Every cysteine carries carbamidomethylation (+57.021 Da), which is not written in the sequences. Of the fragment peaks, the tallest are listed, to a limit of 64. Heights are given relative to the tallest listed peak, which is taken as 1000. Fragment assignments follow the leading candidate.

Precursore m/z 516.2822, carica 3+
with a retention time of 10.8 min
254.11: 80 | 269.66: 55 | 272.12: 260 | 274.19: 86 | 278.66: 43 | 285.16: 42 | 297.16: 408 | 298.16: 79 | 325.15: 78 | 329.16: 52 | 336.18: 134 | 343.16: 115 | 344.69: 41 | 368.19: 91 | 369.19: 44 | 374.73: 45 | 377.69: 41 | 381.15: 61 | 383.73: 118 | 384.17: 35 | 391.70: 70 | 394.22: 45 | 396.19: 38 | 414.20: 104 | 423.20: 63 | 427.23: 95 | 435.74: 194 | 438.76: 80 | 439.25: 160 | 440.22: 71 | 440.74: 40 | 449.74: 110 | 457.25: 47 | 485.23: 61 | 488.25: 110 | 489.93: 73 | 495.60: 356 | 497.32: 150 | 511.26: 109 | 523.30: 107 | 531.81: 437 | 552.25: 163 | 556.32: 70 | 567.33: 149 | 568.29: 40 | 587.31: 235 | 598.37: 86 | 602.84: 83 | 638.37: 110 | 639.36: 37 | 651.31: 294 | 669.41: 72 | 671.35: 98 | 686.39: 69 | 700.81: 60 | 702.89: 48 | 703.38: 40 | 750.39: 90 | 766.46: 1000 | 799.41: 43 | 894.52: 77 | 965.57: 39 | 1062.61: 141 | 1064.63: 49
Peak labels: y4 (497.32); y5 (598.37); y6 (669.41); y7 (766.46); y7++ (383.73); y8 (894.52); y10 (1062.61); y10++ (531.81); y11++ (567.33); y12++ (602.84); y13++ (638.37); y14++ (702.89); b3 (272.12); b4 (343.16); b5 (414.20); b6 (485.23); y7-H2O++ (374.73); y8-H2O++ (438.76); y8-NH3++ (439.25); y10-NH3++ (523.30); b3-H2O (254.11); b4-H2O (325.15); b5-H2O (396.19); int. PAQ (297.16); int. APAQ (368.19)
Proposed sequence: AAEAAAPAQPATPRPK
Chance of being right: 0.99
Modified residues: none | Calculated monoisotopic mass: 1545.8263 Da | Precursor mass error: -1.0 ppm | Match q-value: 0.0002 | Protein: Ribosomal protein S1 family protein (MXAN_3559, Q1D6H1) | Location: 424-439 | Protein's organism: Myxococcus xanthus | Order not shown by the fragments: P7-A8, P13-K16

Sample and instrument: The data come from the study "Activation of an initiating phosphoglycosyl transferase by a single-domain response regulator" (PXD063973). Taxon: Myxococcus xanthus DK 1622. Conditions of this sample: strain: DK1622 background; material: cells. Enzymatic digestion was performed using trypsin. Instrument: Orbitrap Exploris 480 (fragmentation by HCD).